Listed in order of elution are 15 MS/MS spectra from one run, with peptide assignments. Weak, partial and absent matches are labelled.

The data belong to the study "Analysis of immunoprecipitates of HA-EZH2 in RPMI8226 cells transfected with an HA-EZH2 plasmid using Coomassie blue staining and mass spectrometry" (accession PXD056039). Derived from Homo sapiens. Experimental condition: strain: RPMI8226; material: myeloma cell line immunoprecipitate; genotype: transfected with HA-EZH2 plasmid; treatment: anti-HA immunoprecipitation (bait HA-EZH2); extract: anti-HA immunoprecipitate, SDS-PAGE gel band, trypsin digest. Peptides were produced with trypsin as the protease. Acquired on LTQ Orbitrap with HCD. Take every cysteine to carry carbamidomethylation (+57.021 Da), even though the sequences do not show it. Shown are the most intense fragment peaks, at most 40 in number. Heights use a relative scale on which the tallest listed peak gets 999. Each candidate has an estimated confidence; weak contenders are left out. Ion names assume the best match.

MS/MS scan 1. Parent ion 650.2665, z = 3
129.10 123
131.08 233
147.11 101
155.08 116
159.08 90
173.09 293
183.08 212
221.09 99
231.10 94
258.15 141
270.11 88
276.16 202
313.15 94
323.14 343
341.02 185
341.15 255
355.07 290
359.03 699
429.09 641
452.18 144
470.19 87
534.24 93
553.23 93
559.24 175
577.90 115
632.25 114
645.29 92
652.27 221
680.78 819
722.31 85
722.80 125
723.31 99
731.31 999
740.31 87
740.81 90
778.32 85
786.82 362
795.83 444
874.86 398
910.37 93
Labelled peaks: 731.31 -> y13(2+), 680.78 -> y12(2+), 795.83 -> y14(2+), 874.86 -> y16(2+), 786.82 -> y14-H2O(2+), 323.14 -> y5-H2O(2+), 173.09 -> a2, 341.15 -> b4-H2O, 131.08 -> int. GT-CO, 652.27 -> y11(2+), 183.08 -> b2-H2O, 276.16 -> y2, 559.24 -> y9(2+), 258.15 -> y2-H2O, 722.80 -> y13-NH3(2+), 129.10 -> y1-H2O, 147.11 -> y1, 231.10 -> int. TE, 534.24 -> y4, 159.08 -> int. GT, 470.19 -> b5-H2O
Ranking:
#1 EAGTETGGEN[Ammonia-loss]NDKEEEEK (confidence 0.35)
#2 EAGTETGGENN[Ammonia-loss]DKEEEEK (confidence 0.35)
#3 none of these (confidence 0.30)
Localization is not certain.

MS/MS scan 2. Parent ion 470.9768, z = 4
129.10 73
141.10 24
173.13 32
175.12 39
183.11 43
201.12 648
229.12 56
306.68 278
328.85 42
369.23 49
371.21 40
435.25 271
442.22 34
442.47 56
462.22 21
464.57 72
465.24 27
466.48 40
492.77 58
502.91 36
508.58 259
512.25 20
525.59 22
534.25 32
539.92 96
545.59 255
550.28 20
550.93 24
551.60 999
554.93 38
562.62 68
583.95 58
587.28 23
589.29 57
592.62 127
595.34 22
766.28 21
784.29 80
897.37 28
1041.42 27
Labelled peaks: 551.60 -> y13(3+), 201.12 -> a2, 306.68 -> y5(2+), 435.25 -> y7(2+), 508.58 -> y12(3+), 492.77 -> y8(2+), 589.29 -> y14(3+), 229.12 -> b2, 442.47 -> y14(4+) iso1, 369.23 -> y3, 328.85 -> y8(3+), 466.48 -> parent-H2O(4+), 371.21 -> y6(2+), 175.12 -> y1, 442.22 -> y14(4+), 897.37 -> b7, 595.34 -> y5-NH3, 550.28 -> y9(2+)
Ranking:
#1 DLEDH[Oxidation]RDDKESRPPR (confidence 0.70)
#2 none of these (confidence 0.30)

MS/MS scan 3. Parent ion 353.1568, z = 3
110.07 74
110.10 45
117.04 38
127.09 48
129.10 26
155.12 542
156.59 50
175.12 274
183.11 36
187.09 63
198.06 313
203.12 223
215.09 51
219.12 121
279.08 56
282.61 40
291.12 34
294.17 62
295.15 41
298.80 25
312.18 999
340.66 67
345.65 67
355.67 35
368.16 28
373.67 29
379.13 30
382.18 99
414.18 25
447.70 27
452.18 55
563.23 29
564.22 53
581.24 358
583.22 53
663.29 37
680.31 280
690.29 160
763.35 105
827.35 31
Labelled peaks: 312.18 -> y2, 581.24 -> y5, 680.31 -> y6, 175.12 -> y1, 203.12 -> a2, 763.35 -> y7-CH4SO, 382.18 -> y7-CH4SO(2+), 110.07 -> immonium H, 340.66 -> y6(2+), 294.17 -> y2-H2O, 279.08 -> int. MM[Oxidation], 564.22 -> y5-NH3, 156.59 -> y2(2+), 295.15 -> y2-NH3, 282.61 -> y5-NH3(2+), 663.29 -> y6-NH3, 291.12 -> y5(2+), 827.35 -> y7, 563.23 -> y5-H2O, 414.18 -> y7(2+)
Ranking:
#1 VMM[Oxidation]VN[Ammonia-loss]GDHR (confidence 0.70)
#2 none of these (confidence 0.30)

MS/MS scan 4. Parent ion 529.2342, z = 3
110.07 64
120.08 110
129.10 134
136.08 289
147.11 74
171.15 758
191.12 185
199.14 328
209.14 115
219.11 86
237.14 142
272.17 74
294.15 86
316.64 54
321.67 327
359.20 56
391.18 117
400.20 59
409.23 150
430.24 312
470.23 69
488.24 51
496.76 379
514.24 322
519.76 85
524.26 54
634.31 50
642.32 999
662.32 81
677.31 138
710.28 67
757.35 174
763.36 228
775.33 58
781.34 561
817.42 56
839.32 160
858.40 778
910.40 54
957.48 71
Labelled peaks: 781.34 -> y6, 514.24 -> b4, 136.08 -> immonium Y, 409.23 -> y3, 237.14 -> b2, 677.31 -> b5, 391.18 -> y6(2+), 209.14 -> a2, 272.17 -> y2, 110.07 -> immonium H, 400.20 -> b3, 524.26 -> y4
Ranking:
#1 HVYNYQPCDHPR (confidence 0.99)
PTMs: only the fixed ones; Theoretical neutral mass: 1584.6892 Da; Bonds covered: 8 of 11; From protein: Histone-lysine N-methyltransferase EZH2 (EZH2, Q15910); Cleavage: one end was not made by the enzyme; Stretches of unproven order: H1-V2, P7-C8, P11-R12

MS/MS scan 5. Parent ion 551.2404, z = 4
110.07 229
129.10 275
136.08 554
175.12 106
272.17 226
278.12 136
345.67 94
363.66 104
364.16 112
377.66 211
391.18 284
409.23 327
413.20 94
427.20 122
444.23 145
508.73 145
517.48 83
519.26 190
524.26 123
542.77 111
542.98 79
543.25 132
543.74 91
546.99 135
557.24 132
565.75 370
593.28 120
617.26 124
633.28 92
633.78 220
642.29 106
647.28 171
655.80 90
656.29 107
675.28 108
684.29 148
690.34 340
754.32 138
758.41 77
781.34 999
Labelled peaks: 781.34 -> y6, 136.08 -> immonium Y, 565.75 -> b10(2+), 409.23 -> y3, 391.18 -> y6(2+), 110.07 -> immonium H, 272.17 -> y2, 377.66 -> b7(2+), 647.28 -> b11(2+), 684.29 -> y5, 508.73 -> b9(2+), 754.32 -> b7, 278.12 -> int. YN, 546.99 -> parent-NH3(4+), 557.24 -> b10-NH3(2+), 617.26 -> b6, 524.26 -> y4, 427.20 -> b8(2+), 175.12 -> y1
Ranking:
#1 KDGS[Formyl]SNHVYNYQPCDHPR (confidence 0.35)
#2 KDGSS[Formyl]NHVYNYQPCDHPR (confidence 0.35)
#3 [Formyl]-KDGSSNHVYNYQPCDHPR (confidence 0.15)
#4 none of these (confidence 0.15)
Localization is not certain.
From protein: Histone-lysine N-methyltransferase EZH2 (EZH2, Q15910)

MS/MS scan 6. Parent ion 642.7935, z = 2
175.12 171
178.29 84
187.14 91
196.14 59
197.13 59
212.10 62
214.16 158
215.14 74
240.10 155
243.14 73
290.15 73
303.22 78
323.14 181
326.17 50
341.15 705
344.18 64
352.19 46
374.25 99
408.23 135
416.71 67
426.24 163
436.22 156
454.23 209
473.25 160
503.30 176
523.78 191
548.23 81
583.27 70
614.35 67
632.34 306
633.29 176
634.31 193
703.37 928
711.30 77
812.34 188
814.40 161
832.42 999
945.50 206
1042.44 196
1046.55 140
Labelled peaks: 454.23 -> b4-H2O, 1042.44 -> y8, 812.34 -> y6, 633.29 -> parent-H2O(2+), 175.12 -> y1, 214.16 -> a2, 548.23 -> y4, 711.30 -> y5, 290.15 -> y2, 326.17 -> b3-NH3
Ranking:
#1 QLTETYEEDR isolated at M+1 (confidence 0.99)
PTMs: none; Theoretical neutral mass: 1282.5677 Da; Bonds covered: 6 of 9; From protein: Progesterone-induced-blocking factor 1 (PIBF1, Q8WXW3); Stretches of unproven order: Q1-L2, T3-E4

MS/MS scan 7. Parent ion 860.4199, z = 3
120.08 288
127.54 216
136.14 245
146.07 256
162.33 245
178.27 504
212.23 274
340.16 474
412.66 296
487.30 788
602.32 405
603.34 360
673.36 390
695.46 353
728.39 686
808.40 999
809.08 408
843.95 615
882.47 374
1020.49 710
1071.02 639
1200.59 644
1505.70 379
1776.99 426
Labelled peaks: 808.40 -> y15(2+), 487.30 -> y4, 1020.49 -> y18(2+), 1200.59 -> y11, 1071.02 -> y19(2+), 340.16 -> int. GPNA, 602.32 -> y5, 673.36 -> y6, 120.08 -> immonium F
Ranking:
#1 VGPNATYNFSQSLNANDLAN[Deamidated]SRPK (confidence 0.90)
PTMs: deamidation on N20; Theoretical neutral mass: 2578.2412 Da; Bonds covered: 7 of 23; From protein: Melanoma-associated antigen D1 (MAGED1, Q9Y5V3); Stretches of unproven order: V1-A5, Y7-F9, S10-L13, N14-L18, S21-K24

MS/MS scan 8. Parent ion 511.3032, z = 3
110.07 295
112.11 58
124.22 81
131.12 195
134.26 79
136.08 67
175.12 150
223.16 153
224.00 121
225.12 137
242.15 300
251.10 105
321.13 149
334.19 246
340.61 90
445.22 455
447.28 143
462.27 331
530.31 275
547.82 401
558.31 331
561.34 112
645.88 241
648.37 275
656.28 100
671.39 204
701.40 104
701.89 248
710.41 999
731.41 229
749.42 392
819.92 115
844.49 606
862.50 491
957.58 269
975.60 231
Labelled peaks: no ion series assigned
Ranking: unassigned

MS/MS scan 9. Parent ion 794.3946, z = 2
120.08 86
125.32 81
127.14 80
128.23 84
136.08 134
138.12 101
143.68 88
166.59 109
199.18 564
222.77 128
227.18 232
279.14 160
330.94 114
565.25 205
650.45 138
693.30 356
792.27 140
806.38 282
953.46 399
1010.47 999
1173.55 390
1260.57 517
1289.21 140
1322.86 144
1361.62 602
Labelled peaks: 1010.47 -> y8, 1361.62 -> y11, 199.18 -> a2, 1260.57 -> y10, 953.46 -> y7, 1173.55 -> y9, 693.30 -> y5, 806.38 -> y6, 227.18 -> b2, 565.25 -> y4, 136.08 -> immonium Y, 120.08 -> immonium F
Ranking:
#1 LLTSYGFIQCSE[Methyl]R (confidence 0.85)
#2 none of these (confidence 0.15)
PTMs: methylation on E12; Theoretical neutral mass: 1586.7763 Da; Bonds covered: 8 of 12; From protein: Cold shock domain-containing protein E1 (CSDE1, O75534); Stretches of unproven order: C10-R13

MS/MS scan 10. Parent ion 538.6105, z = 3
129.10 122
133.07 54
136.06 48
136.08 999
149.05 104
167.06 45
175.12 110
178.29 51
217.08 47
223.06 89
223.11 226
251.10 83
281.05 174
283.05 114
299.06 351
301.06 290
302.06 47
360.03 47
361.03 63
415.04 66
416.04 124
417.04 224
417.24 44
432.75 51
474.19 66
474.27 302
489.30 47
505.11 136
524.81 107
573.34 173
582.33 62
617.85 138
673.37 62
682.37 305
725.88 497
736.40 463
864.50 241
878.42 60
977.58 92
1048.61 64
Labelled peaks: 136.08 -> immonium Y, 725.88 -> y13(2+), 736.40 -> y6, 682.37 -> y12(2+), 474.27 -> y4, 864.50 -> y7, 223.11 -> a2, 573.34 -> y5, 617.85 -> y11(2+), 175.12 -> y1, 524.81 -> y9(2+), 977.58 -> y8, 251.10 -> b2, 1048.61 -> y9, 673.37 -> y12-H2O(2+), 582.33 -> y10(2+), 878.42 -> b8, 432.75 -> y7(2+), 489.30 -> y8(2+), 217.08 -> int. SQ[Deamidated], 417.24 -> y3
Ranking:
#1 YSQ[Deamidated]ADALKYVGIER (confidence 0.99)
PTMs: deamidation on Q3; Theoretical neutral mass: 1612.8097 Da; Bonds covered: 12 of 13; Stretches of unproven order: I12-E13

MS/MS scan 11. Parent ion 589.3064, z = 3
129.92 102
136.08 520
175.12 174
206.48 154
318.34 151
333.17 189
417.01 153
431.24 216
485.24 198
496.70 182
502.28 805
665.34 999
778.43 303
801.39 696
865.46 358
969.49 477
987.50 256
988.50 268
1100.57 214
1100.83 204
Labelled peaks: no ion series assigned
Ranking: not identified

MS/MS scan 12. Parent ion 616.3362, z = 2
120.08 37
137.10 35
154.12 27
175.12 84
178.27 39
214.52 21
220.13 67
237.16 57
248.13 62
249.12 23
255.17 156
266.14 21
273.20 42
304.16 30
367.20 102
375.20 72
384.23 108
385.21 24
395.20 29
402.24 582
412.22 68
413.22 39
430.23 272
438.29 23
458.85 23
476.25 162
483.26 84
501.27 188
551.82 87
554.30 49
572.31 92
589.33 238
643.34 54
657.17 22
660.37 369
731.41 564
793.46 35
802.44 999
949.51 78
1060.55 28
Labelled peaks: 802.44 -> y9, 731.41 -> y8, 660.37 -> y7, 430.23 -> b4, 589.33 -> y6, 501.27 -> b5, 572.31 -> b6, 483.26 -> b5-H2O, 412.22 -> b4-H2O, 643.34 -> b7, 554.30 -> b6-H2O
Ranking:
#1 TAEKAAAVGTANK (confidence 0.75)
#2 none of these (confidence 0.25)

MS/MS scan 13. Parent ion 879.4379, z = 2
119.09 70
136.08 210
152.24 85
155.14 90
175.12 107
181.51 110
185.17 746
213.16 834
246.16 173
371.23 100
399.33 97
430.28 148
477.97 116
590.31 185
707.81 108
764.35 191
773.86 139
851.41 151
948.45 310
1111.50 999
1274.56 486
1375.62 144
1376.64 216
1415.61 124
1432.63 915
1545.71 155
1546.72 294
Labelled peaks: 1111.50 -> y9, 1432.63 -> y12, 213.16 -> b2, 185.17 -> a2, 1274.56 -> y10, 948.45 -> y8, 1376.64 -> y11 iso1, 136.08 -> immonium Y, 764.35 -> y13-H2O(2+), 590.31 -> y5, 246.16 -> y2, 1545.71 -> y13, 851.41 -> y7, 430.28 -> y4, 1375.62 -> y11, 1415.61 -> y12-NH3, 707.81 -> y12-H2O(2+), 175.12 -> y1
Ranking:
#1 VLIGTYYD[Dehydrated]NFCAIAR (confidence 0.90)
PTMs: dehydration on D8; Theoretical neutral mass: 1756.8607 Da; Bonds covered: 11 of 14; From protein: Histone-lysine N-methyltransferase EZH2 (EZH2, Q15910); Stretches of unproven order: V1-L2, N9-F10, A12-I13

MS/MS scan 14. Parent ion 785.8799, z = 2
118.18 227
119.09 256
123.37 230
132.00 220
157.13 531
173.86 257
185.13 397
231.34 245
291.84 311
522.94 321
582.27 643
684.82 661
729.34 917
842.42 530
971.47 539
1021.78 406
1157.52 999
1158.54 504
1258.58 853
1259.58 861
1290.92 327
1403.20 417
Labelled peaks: 1157.52 -> y9, 729.34 -> b7, 1259.58 -> y10 iso1, 1258.58 -> y10, 684.82 -> y11-H2O(2+), 582.27 -> y4, 971.47 -> y7, 157.13 -> a2, 842.42 -> b8, 185.13 -> b2
Ranking:
#1 AIQTGEELFFD[Dehydrated]YR (confidence 0.85)
#2 none of these (confidence 0.15)
PTMs: dehydration on D11; Theoretical neutral mass: 1569.7464 Da; Bonds covered: 7 of 12; From protein: Histone-lysine N-methyltransferase EZH2 (EZH2, Q15910); Stretches of unproven order: A1-I2, G5-E6, F10-R13

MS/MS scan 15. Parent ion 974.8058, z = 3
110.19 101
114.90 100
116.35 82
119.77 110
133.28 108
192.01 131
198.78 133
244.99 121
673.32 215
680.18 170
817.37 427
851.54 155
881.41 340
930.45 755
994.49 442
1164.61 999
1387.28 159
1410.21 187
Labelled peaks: 1164.61 -> y11, 930.45 -> b7, 994.49 -> y9, 817.37 -> b6, 881.41 -> y8, 673.32 -> b11(2+)
Ranking:
#1 HW[Dioxidation]TNFVITENANDAIGILNNSASFNK (confidence 0.35)
#2 none of these (confidence 0.65)